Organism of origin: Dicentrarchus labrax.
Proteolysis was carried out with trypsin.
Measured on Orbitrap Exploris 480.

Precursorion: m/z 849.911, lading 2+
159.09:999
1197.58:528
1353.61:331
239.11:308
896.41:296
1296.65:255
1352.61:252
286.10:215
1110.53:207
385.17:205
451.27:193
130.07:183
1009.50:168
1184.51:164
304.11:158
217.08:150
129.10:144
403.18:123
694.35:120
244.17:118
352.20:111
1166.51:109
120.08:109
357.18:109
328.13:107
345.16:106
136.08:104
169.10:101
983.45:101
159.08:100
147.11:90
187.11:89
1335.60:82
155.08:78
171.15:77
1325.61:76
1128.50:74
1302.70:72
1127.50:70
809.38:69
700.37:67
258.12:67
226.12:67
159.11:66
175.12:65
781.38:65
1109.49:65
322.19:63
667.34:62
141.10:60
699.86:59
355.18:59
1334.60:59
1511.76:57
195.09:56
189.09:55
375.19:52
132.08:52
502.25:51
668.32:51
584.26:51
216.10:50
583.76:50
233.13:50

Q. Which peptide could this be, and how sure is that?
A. TDSVVSTISDATAEFR
Certainty: almost certain, 99%

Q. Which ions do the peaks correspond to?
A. 175.12 = y1; 322.19 = y2; 694.35 = y6; 809.38 = y7; 896.41 = y8; 1009.50 = y9; 1197.58 = y11; 1296.65 = y12; 217.08 = b2; 304.11 = b3; 403.18 = b4; 502.25 = b5; 286.10 = b3-H2O; 385.17 = b4-H2O; 189.09 = a2; 375.19 = a4; 120.08 = imm(F)